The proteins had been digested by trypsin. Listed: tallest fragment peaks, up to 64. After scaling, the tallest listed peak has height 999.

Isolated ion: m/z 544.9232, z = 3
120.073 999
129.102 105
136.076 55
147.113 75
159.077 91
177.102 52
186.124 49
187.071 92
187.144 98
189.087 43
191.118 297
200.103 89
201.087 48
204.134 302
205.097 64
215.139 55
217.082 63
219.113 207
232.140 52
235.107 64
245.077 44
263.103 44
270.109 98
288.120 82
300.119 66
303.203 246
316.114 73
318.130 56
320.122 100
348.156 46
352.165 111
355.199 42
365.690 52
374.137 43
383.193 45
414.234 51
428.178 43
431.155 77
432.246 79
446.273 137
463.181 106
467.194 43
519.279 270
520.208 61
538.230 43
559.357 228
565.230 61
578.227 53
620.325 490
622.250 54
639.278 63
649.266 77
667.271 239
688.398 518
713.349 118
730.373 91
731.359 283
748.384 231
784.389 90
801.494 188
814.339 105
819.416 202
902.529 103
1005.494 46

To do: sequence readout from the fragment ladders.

The precursor has m/z 544.9232 and charge 3+, which gives a neutral mass of 1631.748 Da.

From the C-terminus, the y series, with water plus one proton (19.018) as its origin:
y1 147.113: +128.095 = K
y2 204.134: +57.021 = G
y3 303.203: +99.069 = V
y4 432.246: +129.043 = E
y5 519.279: +87.033 = S
y6 620.325: +101.046 = T
y7 748.384: +128.059 = Q
y8 819.416: +71.032 = A
Final y -> MH+: 813.34 = unidentified residues

Reading the b ions from the N-terminus, with a proton (1.007) as the start:
b2 219.113: +218.106 = perhaps A + F (order unknown)
b3 348.156: +129.043 = E
b4 463.181: +115.025 = D
b6 667.271: +204.090 = perhaps F + G (order unknown)
b7 814.339: +147.068 = F

Partial sequence: (218.106 Da)ED(204.090 Da)FAQTSEVGK.

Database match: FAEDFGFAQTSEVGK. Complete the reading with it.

FA accounts for the 218.106 gap (calc. 218.106).
FG accounts for the 204.090 gap (calc. 204.090).
Peptide mass: 1631.747 Da (calculated).

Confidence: secure, 99%
Peak assignments: y1-H2O (129.102), y1 (147.113), internal-FG-CO (177.102), y2-H2O (186.124), internal-TS (189.087), a2 (191.118), internal-AQ (200.103), internal-AE (201.087), y2 (204.134), internal-FG (205.097), internal-SE (217.082), b2 (219.113), internal-DF-CO (235.107), internal-ED (245.077), internal-DF (263.103), internal-TSE-H2O (300.119), y3 (303.203), internal-AED (316.114), internal-TSE (318.130), internal-DFG (320.122), b3 (348.156), internal-FGF (352.165), y7-H2O 2+ (365.690), y4-H2O (414.234), y4 (432.246), b4 (463.181), internal-DFGF (467.194), y5 (519.279), y6 (620.325), a6 (639.278), b6-H2O (649.266), b6 (667.271), y7-H2O (730.373), y7-NH3 (731.359), y7 (748.384), b7 (814.339), y8 (819.416), y10-H2O (1005.494)
Likely also present: DATLELTLGR (2+, m/z 544.80): b2 (187.071), y2 (232.140), b3 (288.120), y4 (446.273), y5 (559.357), y6 (688.398), y8 (902.529)